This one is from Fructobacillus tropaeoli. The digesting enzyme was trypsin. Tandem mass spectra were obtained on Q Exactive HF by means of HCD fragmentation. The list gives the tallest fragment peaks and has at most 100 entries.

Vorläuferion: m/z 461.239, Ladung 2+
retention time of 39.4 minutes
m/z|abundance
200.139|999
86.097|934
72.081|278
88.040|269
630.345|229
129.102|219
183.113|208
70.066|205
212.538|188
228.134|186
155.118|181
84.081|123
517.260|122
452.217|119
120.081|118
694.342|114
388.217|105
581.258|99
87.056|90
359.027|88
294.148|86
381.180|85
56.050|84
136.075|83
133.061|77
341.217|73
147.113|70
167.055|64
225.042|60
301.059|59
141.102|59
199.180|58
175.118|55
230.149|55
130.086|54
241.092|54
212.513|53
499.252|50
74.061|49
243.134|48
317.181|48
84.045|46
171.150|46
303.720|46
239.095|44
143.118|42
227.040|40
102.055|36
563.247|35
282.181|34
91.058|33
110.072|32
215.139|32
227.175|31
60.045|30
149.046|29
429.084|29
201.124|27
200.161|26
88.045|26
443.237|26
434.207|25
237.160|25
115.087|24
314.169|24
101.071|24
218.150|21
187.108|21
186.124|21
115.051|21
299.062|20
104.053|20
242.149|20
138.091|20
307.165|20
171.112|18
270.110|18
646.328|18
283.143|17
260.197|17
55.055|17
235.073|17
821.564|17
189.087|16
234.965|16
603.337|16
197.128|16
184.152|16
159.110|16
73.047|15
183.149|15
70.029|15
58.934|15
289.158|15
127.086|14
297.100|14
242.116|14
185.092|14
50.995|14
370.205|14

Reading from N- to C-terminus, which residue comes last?
Lysine, written K.

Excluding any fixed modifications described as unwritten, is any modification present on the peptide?
Yes. The peptide carries the following: oxidation on M7.

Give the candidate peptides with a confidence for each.
  NLLEASM[Oxidation]K, probability 99%

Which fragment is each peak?
- immonium S, 60.045
- immonium E-H2O, 84.045
- immonium K-NH3, 84.081
- immonium L/I, 86.097
- a1, 87.056
- immonium E, 102.055
- immonium M, 104.053
- y1-H2O, 129.102
- y1-NH3, 130.086
- y1, 147.113
- a2, 200.139
- b2, 228.134
- y2-CH4SO, 230.149
- y2, 294.148
- LEA internal, 314.169
- y3-CH4SO, 317.181
- b3, 341.217
- y3, 381.180
- y4-CH4SO, 388.217
- y4-H2O, 434.207
- y4, 452.217
- y5-CH4SO, 517.260
- y5-H2O, 563.247
- y5, 581.258
- y6-CH4SO, 630.345
- y6, 694.342

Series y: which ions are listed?
y1, y2, y3, y4, y5 and y6.